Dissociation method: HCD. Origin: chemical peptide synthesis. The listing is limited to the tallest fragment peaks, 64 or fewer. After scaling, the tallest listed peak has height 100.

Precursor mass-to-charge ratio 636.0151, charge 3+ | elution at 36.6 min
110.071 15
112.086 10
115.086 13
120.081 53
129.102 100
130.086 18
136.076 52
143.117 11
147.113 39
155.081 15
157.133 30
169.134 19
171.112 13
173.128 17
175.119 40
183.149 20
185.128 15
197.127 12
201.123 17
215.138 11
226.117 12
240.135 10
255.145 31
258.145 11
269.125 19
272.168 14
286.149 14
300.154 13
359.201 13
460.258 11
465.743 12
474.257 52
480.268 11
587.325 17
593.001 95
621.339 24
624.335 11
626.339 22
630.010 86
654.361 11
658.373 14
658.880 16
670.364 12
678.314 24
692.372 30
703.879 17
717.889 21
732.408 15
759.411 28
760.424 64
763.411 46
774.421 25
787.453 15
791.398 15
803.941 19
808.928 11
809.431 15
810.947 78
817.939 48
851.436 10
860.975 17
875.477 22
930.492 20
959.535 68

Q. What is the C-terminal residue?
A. Arginine (R).

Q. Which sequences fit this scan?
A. ERTGFSIRPVAGYLSPR
Confidence in the match: 99%

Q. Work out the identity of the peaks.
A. 112.09: imm R-NH3, 120.08: imm F, 136.08: imm Y, 143.12: internal-VA-CO, 169.13: internal-PV-CO, 171.11: internal-VA, 173.13: internal-SI-CO, 175.12: y1, 197.13: internal-PV, 201.12: internal-SI, 255.15: y2-NH3, 269.13: b2-NH3, 272.17: y2, 286.15: b2, 359.20: y3, 465.74: b8-NH3++, 474.26: b8++, 480.27: y9++, 593.00: y16+++, 630.01: prec-H2O+++, 658.37: y12++, 658.88: y12++ isotope, 678.31: b6, 692.37: y6, 717.89: b13++, 760.42: y14++, 763.41: y7, 774.42: b14++, 791.40: b7, 808.93: b15-H2O++, 809.43: b15-NH3++, 810.95: y15++, 817.94: b15++, 930.49: b8-NH3, 959.54: y9